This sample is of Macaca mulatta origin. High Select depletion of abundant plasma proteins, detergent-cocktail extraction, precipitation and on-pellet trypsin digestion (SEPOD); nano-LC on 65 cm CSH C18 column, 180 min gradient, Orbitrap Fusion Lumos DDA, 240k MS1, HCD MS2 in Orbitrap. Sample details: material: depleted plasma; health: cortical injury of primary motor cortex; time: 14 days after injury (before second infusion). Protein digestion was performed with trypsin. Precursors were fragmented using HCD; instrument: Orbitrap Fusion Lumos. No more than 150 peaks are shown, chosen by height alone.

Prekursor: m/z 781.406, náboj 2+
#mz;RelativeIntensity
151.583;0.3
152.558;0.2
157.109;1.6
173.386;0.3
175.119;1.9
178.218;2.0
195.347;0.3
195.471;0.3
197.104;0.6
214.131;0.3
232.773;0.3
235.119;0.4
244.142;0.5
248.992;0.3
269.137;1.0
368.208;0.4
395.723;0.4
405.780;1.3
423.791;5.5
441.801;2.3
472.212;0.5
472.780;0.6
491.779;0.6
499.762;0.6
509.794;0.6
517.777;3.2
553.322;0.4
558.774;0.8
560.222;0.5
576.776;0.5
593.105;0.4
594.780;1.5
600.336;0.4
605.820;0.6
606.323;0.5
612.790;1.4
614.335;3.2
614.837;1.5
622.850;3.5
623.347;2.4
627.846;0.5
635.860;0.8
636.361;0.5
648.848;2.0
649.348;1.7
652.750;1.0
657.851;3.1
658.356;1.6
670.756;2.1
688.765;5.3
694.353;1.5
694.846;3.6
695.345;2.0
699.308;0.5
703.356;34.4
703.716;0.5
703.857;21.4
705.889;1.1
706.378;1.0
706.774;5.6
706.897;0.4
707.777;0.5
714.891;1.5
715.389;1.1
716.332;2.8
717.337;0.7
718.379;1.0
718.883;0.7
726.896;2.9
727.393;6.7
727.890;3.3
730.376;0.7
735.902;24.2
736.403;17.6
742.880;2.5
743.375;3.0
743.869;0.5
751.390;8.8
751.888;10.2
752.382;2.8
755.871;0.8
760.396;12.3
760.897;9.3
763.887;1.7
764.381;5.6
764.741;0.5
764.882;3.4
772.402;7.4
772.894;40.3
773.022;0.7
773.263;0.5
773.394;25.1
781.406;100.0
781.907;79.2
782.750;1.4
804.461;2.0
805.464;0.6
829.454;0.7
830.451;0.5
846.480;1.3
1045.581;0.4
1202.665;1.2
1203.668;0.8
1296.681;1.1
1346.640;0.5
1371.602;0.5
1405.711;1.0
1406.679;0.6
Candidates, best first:
  RGPGKGHRPFHC[Carbamidomethyl]R - firm, 99%
Molecular formula: C66H104N28O15S; Explained intensity: 64%; Bond coverage: 8 of 12
Fragment assignments:
175.119 y1
472.212 y3
716.332 y5
1405.711 y12
703.356 y12++
214.131 b2
368.208 b4
553.322 b6
846.480 b8
614.335 b11++
694.353 b12++
157.109 y1-H2O
699.308 y5-NH3
694.846 y12-NH3++
197.104 b2-NH3
829.454 b8-NH3
605.820 b11-NH3++
772.402 p-H2O++
772.894 p-NH3++
781.406 p++
606.323 b11-NH3++ isotope
614.837 b11++ isotope
695.345 y12-NH3++ isotope
703.857 y12++ isotope
717.337 y5 isotope
773.394 p-NH3++ isotope
781.907 p++ isotope
830.451 b8-NH3 isotope